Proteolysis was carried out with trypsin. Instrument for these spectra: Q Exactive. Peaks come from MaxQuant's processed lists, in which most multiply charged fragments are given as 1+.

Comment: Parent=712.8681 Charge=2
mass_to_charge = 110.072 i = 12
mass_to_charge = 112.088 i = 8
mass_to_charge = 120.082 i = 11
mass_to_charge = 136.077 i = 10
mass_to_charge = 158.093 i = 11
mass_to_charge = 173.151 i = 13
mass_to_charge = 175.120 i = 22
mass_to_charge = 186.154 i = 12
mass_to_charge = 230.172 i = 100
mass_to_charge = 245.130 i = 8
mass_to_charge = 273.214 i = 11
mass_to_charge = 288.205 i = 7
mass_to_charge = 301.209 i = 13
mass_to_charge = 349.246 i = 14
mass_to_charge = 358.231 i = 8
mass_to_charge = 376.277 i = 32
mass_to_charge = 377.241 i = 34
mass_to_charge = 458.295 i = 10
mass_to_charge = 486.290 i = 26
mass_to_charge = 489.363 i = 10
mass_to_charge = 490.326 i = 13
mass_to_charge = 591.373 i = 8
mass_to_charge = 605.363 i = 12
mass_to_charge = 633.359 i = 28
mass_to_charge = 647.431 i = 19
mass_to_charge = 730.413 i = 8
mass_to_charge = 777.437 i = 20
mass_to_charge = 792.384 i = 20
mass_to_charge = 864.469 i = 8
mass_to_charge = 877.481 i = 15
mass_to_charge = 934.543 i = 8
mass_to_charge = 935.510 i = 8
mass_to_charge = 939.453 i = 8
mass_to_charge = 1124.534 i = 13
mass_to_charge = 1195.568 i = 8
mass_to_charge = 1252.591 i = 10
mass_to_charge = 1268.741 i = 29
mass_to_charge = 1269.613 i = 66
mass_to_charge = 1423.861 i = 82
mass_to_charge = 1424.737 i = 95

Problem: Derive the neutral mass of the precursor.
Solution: 1423.722 Da, where the mass equals 2 times (m/z − 1.00728).

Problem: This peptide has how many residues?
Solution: 11 residues.

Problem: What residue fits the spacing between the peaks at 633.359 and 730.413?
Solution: gap=97.054; residue=proline (P); residue mass=97.053

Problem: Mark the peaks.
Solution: Imm-R-NH3 112.09; Imm-F 120.08; y1-NH3 158.09; y1 175.12; cleaved tag 230.17; a1 273.21; b1 301.21; b2 358.23; a3 458.30; b3 486.29; a4 605.36; b4 633.36; b5 730.41; y7 792.38; b6 877.48; y8 939.45; y10 1124.53; precursor 1424.74

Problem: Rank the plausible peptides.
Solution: (+229.16)-AGQFPFMANGR (99%)